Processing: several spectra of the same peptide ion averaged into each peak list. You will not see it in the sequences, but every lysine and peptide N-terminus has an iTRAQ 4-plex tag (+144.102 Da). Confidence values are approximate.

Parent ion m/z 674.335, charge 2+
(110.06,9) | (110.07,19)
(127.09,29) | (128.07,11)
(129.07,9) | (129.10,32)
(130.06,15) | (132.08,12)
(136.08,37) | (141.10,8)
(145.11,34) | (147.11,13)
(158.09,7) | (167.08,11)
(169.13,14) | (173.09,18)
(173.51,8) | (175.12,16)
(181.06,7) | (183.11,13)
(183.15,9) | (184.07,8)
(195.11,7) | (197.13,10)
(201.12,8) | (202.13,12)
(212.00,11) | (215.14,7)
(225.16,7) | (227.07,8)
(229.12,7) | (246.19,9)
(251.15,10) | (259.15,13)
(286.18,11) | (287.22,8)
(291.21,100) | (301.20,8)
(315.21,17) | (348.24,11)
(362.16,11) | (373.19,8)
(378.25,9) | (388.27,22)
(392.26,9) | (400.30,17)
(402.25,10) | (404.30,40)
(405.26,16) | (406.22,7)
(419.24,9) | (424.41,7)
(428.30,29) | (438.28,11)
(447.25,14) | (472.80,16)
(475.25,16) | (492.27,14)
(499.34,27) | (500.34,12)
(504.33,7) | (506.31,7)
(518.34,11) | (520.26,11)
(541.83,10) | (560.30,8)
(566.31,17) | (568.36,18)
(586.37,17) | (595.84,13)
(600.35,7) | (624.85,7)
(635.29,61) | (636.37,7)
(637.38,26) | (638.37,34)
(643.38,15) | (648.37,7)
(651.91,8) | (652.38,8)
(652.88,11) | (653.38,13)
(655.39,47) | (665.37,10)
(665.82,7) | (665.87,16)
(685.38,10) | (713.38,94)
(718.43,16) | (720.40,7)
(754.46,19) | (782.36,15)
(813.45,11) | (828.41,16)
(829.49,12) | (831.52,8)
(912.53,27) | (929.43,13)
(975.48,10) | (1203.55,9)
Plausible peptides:
* NNFDFFLMR (0.99)
Modified residues: only the fixed ones | Elemental formula: C60[13C]3H90N15[15N]O15S | Explained intensity: 22% | Backbone bonds with an ion: 7 of 8
Fragment annotation: 713.38 = y5 | 635.29 = b4 | 145.11 = intact tag | 566.31 = y4 | 175.12 = y1 | 828.41 = y6 | 782.36 = b5 | 492.27 = a3 | 929.43 = b6 | 259.15 = b1 | 520.26 = b3 | 975.48 = y7 | 419.24 = y3 | 373.19 = b2 | 158.09 = y1-NH3 | 665.82 = prec-NH3^2

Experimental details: Sample organism: Plasmodium falciparum. Spectra were acquired by HCD fragmentation.